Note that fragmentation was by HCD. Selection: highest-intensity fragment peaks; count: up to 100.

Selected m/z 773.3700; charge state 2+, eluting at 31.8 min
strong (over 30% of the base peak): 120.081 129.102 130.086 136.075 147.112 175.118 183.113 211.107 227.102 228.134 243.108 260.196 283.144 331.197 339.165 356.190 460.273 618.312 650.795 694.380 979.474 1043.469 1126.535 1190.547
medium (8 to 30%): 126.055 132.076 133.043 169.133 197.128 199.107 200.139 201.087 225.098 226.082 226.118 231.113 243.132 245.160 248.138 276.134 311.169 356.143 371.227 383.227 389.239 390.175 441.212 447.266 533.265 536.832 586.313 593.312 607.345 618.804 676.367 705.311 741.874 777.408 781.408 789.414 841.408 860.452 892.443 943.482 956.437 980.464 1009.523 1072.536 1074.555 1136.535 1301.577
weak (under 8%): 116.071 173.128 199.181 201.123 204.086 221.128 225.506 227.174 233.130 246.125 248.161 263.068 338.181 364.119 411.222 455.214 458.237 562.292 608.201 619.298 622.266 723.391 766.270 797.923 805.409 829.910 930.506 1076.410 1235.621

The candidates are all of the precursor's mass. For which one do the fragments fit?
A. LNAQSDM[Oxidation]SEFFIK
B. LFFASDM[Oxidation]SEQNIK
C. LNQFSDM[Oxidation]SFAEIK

Option C.

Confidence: firm
Fragment ions:
* 120.081 = Imm-F
* 129.102 = y1-H2O+
* 130.086 = y1-NH3+
* 147.112 = y1+
* 200.139 = a2+
* 201.087 = int. AE
* 211.107 = b2-NH3+
* 228.134 = b2+
* 243.108 = int. NQ
* 243.132 = int. EI
* 248.138 = int. QF-CO
* 260.196 = y2+
* 263.068 = int. DM[Oxidation]
* 276.134 = int. QF
* 338.181 = b3-H2O+
* 339.165 = b3-NH3+
* 356.190 = b3+
* 371.227 = y3-H2O+
* 389.239 = y3+
* 390.175 = int. NQF
* 460.273 = y4+
* 607.345 = y5+
* 650.795 = y11-H2O++
* 676.367 = y6-H2O+
* 694.380 = y6+
* 705.311 = b6+
* 777.408 = y7-CH4SO+
* 841.408 = y7+
* 892.443 = y8-CH4SO+
* 956.437 = y8+
* 979.474 = y9-CH4SO+
* 1043.469 = y9+
* 1126.535 = y10-CH4SO+
* 1190.547 = y10+
* 1301.577 = y11-NH3+